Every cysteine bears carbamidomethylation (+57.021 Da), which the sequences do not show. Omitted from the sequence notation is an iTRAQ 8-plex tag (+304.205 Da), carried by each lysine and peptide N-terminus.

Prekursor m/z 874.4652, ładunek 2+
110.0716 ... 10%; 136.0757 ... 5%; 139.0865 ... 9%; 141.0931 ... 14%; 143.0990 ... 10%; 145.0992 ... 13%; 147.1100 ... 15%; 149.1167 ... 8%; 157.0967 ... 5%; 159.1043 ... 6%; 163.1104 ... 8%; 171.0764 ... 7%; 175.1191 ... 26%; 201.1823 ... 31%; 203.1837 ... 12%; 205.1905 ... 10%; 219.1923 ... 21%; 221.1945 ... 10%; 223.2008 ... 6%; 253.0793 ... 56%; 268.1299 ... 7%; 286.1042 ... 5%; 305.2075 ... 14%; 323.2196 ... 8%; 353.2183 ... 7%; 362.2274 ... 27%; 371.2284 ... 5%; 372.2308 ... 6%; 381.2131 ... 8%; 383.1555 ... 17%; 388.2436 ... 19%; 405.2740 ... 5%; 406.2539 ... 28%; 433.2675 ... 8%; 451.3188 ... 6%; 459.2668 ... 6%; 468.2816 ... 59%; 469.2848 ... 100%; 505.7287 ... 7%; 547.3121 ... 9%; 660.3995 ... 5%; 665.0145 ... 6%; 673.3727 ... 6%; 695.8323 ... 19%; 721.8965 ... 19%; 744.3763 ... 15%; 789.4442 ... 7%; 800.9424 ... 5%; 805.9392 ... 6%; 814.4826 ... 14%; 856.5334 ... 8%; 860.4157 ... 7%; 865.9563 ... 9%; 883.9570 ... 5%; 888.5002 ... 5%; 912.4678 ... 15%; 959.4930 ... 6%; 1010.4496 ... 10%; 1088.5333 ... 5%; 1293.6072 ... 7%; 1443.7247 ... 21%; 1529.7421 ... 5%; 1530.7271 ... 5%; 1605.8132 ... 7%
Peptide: GANLEVGNTENLGR (90%)
PTMs: only the fixed ones
Elemental formula: C65[13C]7H122N23[15N]O26
Calculated mass: 1746.9167 Da
Precursor error: -0.5 ppm
Explained intensity: 15%
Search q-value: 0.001
From protein: Ankyrin (C7M84_011259, A0A423T2G5)
Organism: Penaeus vannamei
Labelled peaks:
y1 175.12
b1 362.23
a2 405.27
b2 433.27
y4 459.27
b3 547.31
b4 660.40
b5 789.44
y8 860.42
precursor-NH3++ 865.96
b6 888.50
y9 959.49
y10 1088.53

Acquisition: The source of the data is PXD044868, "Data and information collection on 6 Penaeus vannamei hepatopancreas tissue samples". The sample under study is from Penaeus vannamei. Digestion: trypsin. The mass spectrometer used for acquisition was Q Exactive HF.